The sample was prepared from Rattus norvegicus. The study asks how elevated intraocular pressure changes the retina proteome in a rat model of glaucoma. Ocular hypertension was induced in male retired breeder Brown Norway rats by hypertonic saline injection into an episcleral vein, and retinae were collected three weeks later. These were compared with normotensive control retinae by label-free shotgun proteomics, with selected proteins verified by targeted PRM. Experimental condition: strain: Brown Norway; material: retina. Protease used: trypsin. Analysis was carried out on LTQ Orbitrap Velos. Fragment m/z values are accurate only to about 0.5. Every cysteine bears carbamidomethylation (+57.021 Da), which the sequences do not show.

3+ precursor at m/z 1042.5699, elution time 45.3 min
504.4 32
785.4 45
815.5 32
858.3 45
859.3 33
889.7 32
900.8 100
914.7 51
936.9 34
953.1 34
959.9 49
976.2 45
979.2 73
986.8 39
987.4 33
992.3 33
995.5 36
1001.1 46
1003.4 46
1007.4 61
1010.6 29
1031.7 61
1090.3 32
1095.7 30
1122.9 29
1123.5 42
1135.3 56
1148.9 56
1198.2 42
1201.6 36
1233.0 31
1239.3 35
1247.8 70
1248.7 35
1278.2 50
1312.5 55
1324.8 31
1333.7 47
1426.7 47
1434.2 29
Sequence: FKAIHFIHQPWYFTTTYNVVKPFLK, probable, 90%
Modifications: none
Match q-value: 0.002
Source protein: Retinaldehyde-binding protein 1 (Rlbp1, A6JC48)
Location: 235-259
Protein's organism: Rattus norvegicus
Residues whose order the peaks leave open: F1-I4, H5-I7, H8-Q9, P10-Y12, T16-N18, P22-F23, L24-K25
What each peak is:
- 504.4: y4
- 785.4: b12++
- 858.3: b13++
- 889.7: y21+++
- 959.9: b15++
- 1122.9: b9
- 1135.3: y18++
- 1148.9: b18++
- 1198.2: b19++
- 1247.8: b20++
- 1333.7: y21++
- 1434.2: b23++